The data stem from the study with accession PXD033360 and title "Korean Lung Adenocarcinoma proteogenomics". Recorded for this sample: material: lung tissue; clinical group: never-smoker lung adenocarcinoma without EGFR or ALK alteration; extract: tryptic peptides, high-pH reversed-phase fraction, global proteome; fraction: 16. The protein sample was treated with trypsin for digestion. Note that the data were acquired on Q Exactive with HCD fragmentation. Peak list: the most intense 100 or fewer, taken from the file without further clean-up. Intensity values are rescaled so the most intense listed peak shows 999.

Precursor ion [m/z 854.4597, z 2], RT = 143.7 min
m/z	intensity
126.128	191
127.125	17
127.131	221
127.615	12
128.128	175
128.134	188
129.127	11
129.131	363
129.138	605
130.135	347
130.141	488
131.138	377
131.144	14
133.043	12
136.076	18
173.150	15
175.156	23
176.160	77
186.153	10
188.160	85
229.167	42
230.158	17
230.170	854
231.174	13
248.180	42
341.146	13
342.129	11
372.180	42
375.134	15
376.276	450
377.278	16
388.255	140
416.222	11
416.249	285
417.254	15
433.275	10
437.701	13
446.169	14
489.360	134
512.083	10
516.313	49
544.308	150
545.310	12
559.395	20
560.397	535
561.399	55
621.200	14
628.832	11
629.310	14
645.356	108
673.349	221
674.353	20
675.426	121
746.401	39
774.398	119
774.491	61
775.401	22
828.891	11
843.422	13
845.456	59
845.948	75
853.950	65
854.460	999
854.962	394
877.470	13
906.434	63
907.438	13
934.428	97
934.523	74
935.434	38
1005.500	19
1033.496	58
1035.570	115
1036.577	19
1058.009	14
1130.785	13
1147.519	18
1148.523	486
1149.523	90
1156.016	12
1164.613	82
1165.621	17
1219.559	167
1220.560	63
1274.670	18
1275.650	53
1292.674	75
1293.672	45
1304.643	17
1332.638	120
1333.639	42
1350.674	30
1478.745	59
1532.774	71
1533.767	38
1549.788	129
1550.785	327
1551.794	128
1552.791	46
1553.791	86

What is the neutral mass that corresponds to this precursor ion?
Computed: 1706.905 Da. Method: (m/z − 1.00728) × 2.

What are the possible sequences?
[+229.1629]-WQETC[+57.0215]VDAIK[+229.1629]
Chance of being right: 99%
Alternatives: none

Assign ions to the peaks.
ion	m/z
tag reporter	126.128
tag reporter	127.125
tag reporter	127.131
tag reporter	128.128
tag reporter	128.134
tag reporter	129.127
tag reporter	129.131
tag reporter	129.138
tag reporter	130.135
tag reporter	130.141
tag reporter	131.138
tag reporter	131.144
imm(C(cam))	133.043
cleaved tag	230.170
cleaved tag isotope	231.174
internal C[+57.0215]VD	375.134
y1	376.276
y1 isotope	377.278
a1	388.255
b1	416.249
b1 isotope	417.254
internal C[+57.0215]VDA	446.169
y2	489.360
a2	516.313
b2	544.308
b2 isotope	545.310
y3	560.397
y3 isotope	561.399
a3	645.356
b3	673.349
b3 isotope	674.353
y4	675.426
a4	746.401
b4	774.398
y5	774.491
b4 isotope	775.401
precursor-H2O++	845.456
precursor-NH3++	845.948
precursor++	854.460
precursor++ isotope	854.962
a5	906.434
a5 isotope	907.438
b5	934.428
y6	934.523
b5 isotope	935.434
a6	1005.500
b6	1033.496
y7	1035.570
y7 isotope	1036.577
b7	1148.523
b7 isotope	1149.523
y8	1164.613
y8 isotope	1165.621
b8	1219.559
b8 isotope	1220.560
y9-H2O	1274.670
y9-NH3	1275.650
y9	1292.674
y9 isotope	1293.672
a9	1304.643
b9	1332.638
b9 isotope	1333.639